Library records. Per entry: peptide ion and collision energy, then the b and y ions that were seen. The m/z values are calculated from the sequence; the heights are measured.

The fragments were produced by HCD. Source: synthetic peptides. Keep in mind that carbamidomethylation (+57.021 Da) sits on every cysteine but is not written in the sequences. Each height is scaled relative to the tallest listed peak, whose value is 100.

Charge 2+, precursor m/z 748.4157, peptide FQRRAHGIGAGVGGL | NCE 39
```
132.1019, 84 "y1+"
189.1234, 47 "y2+"
246.1448, 69 "y3+"
276.1343, 29 "b2+"
345.2133, 13 "y4+"
402.2347, 21 "y5+"
427.2306, 37 "b7++"
432.2354, 31 "b3+"
483.7727, 11 "b8++"
512.2834, 58 "b9++"
530.2933, 32 "y7+"
547.8019, 26 "b10++"
576.3127, 100 "b11++"
588.3365, 30 "b4+"
625.8469, 12 "b12++"
654.3576, 21 "b13++"
659.3736, 17 "b5+"
682.8683, 34 "b14++"
796.4325, 12 "b6+"
837.4577, 47 "y10+"
1064.5959, 21 "y12+"
1151.6180, 10 "b11+"
```

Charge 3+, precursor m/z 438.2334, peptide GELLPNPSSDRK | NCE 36
```
147.1128, 2 "y1+"
187.0713, 30 "b2+"
300.1554, 13 "b3+"
303.2139, 12 "y2+"
345.1825, 15 "y6++"
402.2039, 5 "y7++"
418.2408, 2 "y3+"
450.7303, 7 "y8++"
505.2729, 10 "y4+"
507.2724, 1 "y9++"
592.3049, 16 "y5+"
689.3577, 100 "y6+"
803.4006, 17 "y7+"
900.4534, 17 "y8+"
```

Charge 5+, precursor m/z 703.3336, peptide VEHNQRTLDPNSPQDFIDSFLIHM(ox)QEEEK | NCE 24
```
147.1128, 2 "y1+"
229.1183, 3 "b2+"
276.1554, 2 "y2+"
366.1772, 2 "b3+"
435.5496, 2 "b11+++"
464.5602, 4 "b12+++"
473.7004, 1 "y7++"
489.7594, 1 "b8++"
496.9112, 7 "b13+++"
530.2424, 2 "y8++"
539.5974, 5 "b14+++"
545.5959, 2 "y13+++"
547.2729, 19 "b9++"
577.9397, 17 "b15+++"
586.7844, 2 "y9++"
594.6187, 3 "y14+++"
595.7993, 4 "b10++"
626.9625, 5 "b16+++"
652.8207, 34 "b11++"
660.3187, 6 "y10++"
696.3367, 100 "b12++"
707.9981, 49 "y17+++"
737.0088, 6 "y18+++"
744.8631, 4 "b13++"
761.3481, 71 "y12++"
807.3740, 2 "y20+++"
808.8924, 9 "b14++"
817.8901, 44 "y13++"
865.4275, 2 "b7+"
866.4059, 32 "b15++"
891.4244, 20 "y14++"
939.9401, 15 "b16++"
946.3935, 4 "y7+"
948.9379, 33 "y15++"
1012.9671, 5 "y16++"
1061.4935, 5 "y17++"
1093.5385, 7 "b9+"
```

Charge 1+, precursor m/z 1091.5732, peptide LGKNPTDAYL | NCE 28
```
171.1128, 1 "b2+"
295.1652, 2 "y2+"
299.2078, 6 "b3+"
413.2507, 35 "b4+"
481.2293, 1 "y4+"
510.3035, 5 "b5+"
582.2770, 1 "y5+"
611.3511, 13 "b6+"
679.3297, 100 "y6+"
726.3781, 50 "b7+"
793.3727, 21 "y7+"
797.4152, 76 "b8+"
921.4677, 14 "y8+"
960.4785, 94 "b9+"
978.4891, 11 "y9+"
```

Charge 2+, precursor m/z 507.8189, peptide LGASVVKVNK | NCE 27
```
147.1128, 18 "y1+"
171.1128, 49 "b2+"
242.1499, 26 "b3+"
261.1557, 16 "y2+"
329.1819, 11 "b4+"
343.7316, 4 "y6++"
360.2242, 13 "y3+"
387.2476, 28 "y7++"
422.7662, 64 "y8++"
428.2504, 9 "b5+"
434.7662, 1 "b9++"
451.2769, 100 "y9++"
488.3191, 26 "y4+"
527.3188, 4 "b6+"
587.3875, 63 "y5+"
655.4138, 3 "b7+"
686.4559, 32 "y6+"
754.4822, 9 "b8+"
773.4880, 47 "y7+"
844.5251, 22 "y8+"
868.5251, 11 "b9+"
901.5466, 41 "y9+"
```

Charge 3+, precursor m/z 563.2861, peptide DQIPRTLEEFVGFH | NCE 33
```
156.0768, 72 "y1+"
230.1212, 1 "y4++"
244.0928, 100 "b2+"
303.1452, 11 "y2+"
303.6554, 1 "y5++"
305.6690, 1 "b5++"
356.1928, 1 "b6++"
357.1768, 6 "b3+"
360.1666, 25 "y3+"
459.2350, 11 "y4+"
541.7775, 1 "b9++"
606.3035, 6 "y5+"
610.3307, 1 "b5+"
617.8144, 2 "y10++"
666.3408, 76 "y11++"
711.3784, 2 "b6+"
722.8828, 24 "y12++"
735.3461, 4 "y6+"
824.4625, 1 "b7+"
864.3887, 2 "y7+"
953.5051, 2 "b8+"
977.4727, 1 "y8+"
1078.5204, 1 "y9+"
1082.5476, 2 "b9+"
1229.6161, 1 "b10+"
```

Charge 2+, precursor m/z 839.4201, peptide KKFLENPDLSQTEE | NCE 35
```
148.0604, 41 "y1+"
257.1972, 43 "b2+"
277.1030, 25 "y2+"
378.1507, 41 "y3+"
404.2656, 30 "b3+"
429.2476, 2 "b7++"
486.7611, 56 "b8++"
506.2093, 10 "y4+"
517.3497, 35 "b4+"
543.3031, 23 "b9++"
586.8192, 16 "b10++"
593.2413, 6 "y5+"
646.3923, 65 "b5+"
650.8484, 13 "b11++"
701.3723, 10 "b12++"
760.4352, 100 "b6+"
765.8936, 6 "b13++"
857.4880, 7 "b7+"
918.4051, 18 "y8+"
972.5149, 53 "b8+"
1085.5990, 49 "b9+"
1172.6310, 39 "b10+"
1300.6896, 22 "b11+"
```

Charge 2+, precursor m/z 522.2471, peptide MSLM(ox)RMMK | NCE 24
```
147.1128, 58 "y1+"
219.0798, 46 "b2+"
413.2108, 54 "y6++"
456.7268, 100 "y7++"
712.3303, 45 "y5+"
825.4144, 59 "y6+"
897.3813, 56 "b7+"
912.4464, 77 "y7+"
```